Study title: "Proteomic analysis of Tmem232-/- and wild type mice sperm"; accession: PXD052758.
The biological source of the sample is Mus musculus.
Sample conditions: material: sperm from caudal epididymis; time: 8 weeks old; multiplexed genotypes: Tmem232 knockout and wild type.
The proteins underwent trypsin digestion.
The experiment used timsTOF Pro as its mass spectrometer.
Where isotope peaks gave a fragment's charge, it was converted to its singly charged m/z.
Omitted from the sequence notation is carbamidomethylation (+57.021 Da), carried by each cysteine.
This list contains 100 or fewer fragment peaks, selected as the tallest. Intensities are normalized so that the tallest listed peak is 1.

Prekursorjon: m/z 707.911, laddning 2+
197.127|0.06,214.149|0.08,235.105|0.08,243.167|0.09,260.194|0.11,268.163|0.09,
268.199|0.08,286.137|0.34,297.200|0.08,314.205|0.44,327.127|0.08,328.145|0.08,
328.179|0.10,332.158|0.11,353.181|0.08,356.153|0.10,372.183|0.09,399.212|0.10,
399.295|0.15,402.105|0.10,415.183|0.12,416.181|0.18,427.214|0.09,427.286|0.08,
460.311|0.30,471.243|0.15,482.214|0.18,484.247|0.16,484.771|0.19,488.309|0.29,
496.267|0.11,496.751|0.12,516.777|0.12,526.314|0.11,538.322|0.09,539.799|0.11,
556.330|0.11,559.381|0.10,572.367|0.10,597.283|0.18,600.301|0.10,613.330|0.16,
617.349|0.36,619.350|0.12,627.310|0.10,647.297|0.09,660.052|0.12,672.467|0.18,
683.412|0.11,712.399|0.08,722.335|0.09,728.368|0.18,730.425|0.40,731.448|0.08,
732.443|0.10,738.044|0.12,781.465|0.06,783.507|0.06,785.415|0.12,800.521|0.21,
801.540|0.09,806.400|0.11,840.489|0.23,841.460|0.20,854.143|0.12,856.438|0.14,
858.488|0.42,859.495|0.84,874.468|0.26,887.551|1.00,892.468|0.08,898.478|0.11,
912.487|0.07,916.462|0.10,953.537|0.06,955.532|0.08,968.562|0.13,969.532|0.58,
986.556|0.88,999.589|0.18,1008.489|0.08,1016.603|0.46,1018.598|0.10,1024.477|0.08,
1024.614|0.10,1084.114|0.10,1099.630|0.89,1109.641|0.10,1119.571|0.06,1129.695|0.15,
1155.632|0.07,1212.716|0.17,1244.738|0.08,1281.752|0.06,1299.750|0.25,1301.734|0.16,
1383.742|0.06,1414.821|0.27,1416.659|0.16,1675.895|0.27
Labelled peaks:
* 260.194 = y2 +LK
* 460.311 = y4 +SL
* 559.381 = y5 +V
* 672.467 = y6 +I
* 800.521 = y7 +Q
* 887.551 = y8 +S
* 1016.603 = y9 +Q(deam)
* 1129.695 = y10 +L
* 1301.734 = y12 +GD
* 286.137 = b3 +IGD
* 856.438 = b8
* 1155.632 = b11 +VSL
* 243.167 = y2-NH3
* 783.507 = y7-NH3
* 999.589 = y9-NH3
* 556.330 = y10-H2O 2+
* 597.283 = b6-H2O
* 1414.821 = p
* 314.205 = int. SLL
* 415.183 = int. GDLQ(deam)
Peptide call: IGDLQ(deam)SQIVSLLK 99%
PTMs: deamidation on Q5
Theoretical neutral mass: 1413.8079 Da
Explained intensity: 27%
Backbone bonds with an ion: 9 of 12
From protein: Collagen alpha-3(VI) chain (Col6a3, E9PWQ3)
Neutral mass: 1413.807 Da
Residues whose order the peaks leave open: G2-D3, S10-L11, L12-K13